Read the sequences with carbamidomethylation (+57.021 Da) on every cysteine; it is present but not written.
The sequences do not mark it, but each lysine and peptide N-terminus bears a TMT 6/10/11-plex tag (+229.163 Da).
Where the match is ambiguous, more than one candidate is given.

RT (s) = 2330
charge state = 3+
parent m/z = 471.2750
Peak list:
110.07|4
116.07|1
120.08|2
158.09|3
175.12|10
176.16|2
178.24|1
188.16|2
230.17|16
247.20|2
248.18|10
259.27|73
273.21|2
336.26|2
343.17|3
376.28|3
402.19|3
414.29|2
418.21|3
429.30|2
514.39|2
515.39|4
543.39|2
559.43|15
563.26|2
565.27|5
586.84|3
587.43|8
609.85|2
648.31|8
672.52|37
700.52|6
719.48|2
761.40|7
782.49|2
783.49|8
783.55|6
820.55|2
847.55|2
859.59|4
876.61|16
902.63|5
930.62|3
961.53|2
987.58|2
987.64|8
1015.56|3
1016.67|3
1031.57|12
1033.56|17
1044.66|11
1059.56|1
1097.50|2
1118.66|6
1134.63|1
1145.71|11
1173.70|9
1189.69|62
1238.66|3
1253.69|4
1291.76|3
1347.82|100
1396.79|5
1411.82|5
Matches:
1. KIM(+15.99)FGGER | confident, 99%
Modified residues: oxidation on M3
Molecular formula: C57[13C]8H108N14[15N]2O16S
Calculated mass: 1410.8059 Da
Share of listed intensity explained: 30%
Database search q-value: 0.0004
Precursor neutral mass: 1410.803 Da
Residues the ladder does not order: G5-E7
Assignments: 672.52 is a2; 230.17 is tag ion; 559.43 is a1; 1044.66 is b6-64; 175.12 is y1; 1173.70 is b7-64; 587.43 is b1; 987.64 is b5-64; 648.31 is y6-64; 761.40 is y7-64; 700.52 is b2; 783.55 is b3-64; 565.27 is y5; 1411.82 is p; 158.09 is y1-17; 930.62 is b4-64; 343.17 is y3-18; 418.21 is y4; 847.55 is b3; 120.08 is Imm-F

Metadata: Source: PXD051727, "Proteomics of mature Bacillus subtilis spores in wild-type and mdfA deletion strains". The analysed material came from Bacillus subtilis PY79. Sample details: strain: PY79; material: mature spores; extract: high pH reversed-phase peptide fraction; fraction: 7. The proteins were cleaved with trypsin. Instrument for these spectra: Orbitrap Fusion.